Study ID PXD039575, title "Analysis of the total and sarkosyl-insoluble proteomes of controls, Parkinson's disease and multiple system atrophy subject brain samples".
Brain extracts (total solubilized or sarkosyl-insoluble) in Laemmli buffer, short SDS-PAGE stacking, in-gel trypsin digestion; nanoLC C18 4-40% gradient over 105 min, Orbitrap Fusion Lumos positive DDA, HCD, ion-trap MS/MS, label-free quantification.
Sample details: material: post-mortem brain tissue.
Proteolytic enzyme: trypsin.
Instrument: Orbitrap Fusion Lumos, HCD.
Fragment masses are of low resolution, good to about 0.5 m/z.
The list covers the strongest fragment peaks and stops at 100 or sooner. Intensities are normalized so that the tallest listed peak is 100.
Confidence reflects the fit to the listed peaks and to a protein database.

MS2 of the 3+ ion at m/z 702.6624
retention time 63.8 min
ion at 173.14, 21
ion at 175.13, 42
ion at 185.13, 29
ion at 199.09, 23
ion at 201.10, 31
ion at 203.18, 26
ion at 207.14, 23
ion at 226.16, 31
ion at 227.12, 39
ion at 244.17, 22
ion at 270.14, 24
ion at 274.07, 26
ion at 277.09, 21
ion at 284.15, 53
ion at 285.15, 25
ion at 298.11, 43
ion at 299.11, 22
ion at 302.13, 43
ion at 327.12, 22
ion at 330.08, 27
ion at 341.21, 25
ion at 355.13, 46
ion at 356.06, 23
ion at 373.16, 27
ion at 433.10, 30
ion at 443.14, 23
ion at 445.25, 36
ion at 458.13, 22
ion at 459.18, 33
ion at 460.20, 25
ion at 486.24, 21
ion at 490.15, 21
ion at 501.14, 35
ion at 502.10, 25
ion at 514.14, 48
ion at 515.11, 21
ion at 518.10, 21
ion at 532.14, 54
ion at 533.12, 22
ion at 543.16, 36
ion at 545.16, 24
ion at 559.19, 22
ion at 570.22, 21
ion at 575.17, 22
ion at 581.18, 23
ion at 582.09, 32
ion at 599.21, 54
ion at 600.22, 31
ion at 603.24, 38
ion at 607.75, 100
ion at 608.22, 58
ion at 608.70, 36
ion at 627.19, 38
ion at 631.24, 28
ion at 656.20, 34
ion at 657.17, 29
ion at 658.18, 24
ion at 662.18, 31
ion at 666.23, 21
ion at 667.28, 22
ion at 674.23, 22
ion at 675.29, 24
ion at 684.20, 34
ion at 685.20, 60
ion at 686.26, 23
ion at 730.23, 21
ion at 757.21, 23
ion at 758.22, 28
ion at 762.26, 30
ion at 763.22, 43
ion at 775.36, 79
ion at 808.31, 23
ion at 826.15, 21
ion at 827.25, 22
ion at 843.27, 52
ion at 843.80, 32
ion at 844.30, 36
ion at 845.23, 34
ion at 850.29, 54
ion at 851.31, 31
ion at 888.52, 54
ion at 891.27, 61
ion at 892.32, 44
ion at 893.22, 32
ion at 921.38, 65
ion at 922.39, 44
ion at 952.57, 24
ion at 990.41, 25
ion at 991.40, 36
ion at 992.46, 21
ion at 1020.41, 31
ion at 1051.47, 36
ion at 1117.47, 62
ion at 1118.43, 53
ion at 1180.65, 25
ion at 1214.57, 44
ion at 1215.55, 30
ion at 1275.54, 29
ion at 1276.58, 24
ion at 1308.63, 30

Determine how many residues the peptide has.
18 residues in total.

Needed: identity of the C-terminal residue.
Arginine, i.e. R.

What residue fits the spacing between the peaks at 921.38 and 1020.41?
The match is valine (V): gap 99.03, residue mass 99.07.

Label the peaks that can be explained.
175.13 is y1 | 274.07 is a3 | 302.13 is b3 | 433.10 is b4 | 486.24 is b9-H2O++ | 501.14 is y3 | 514.14 is b5-H2O | 515.11 is b5-H2O iso1 | 532.14 is b5 | 533.12 is b5 iso1 | 559.19 is y9++ | 607.75 is y10++ | 763.22 is y5 | 850.29 is y6 | 851.31 is y6 iso1 | 921.38 is y7 | 922.39 is y7 iso1 | 952.57 is y16++ | 1020.41 is y8 | 1117.47 is y9 | 1118.43 is y9 iso1 | 1214.57 is y10 | 1215.55 is y10 iso1

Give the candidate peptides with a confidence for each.
DSVMVSWSPPVASFDYYR
Posterior probability: 0.99
Other candidates: nothing close

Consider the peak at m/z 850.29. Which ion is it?
m/z 850.29 is identified as y6, representing the last 6 residues (SFDYYR), charge 1+.

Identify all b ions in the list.
b3, b4 and b5.

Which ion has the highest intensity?
m/z 607.75 represents y10++, namely the last 10 residues (PPVASFDYYR), charge 2+.

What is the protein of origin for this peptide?
Tenascin-R (TNR, Q92752), residues 878 to 895.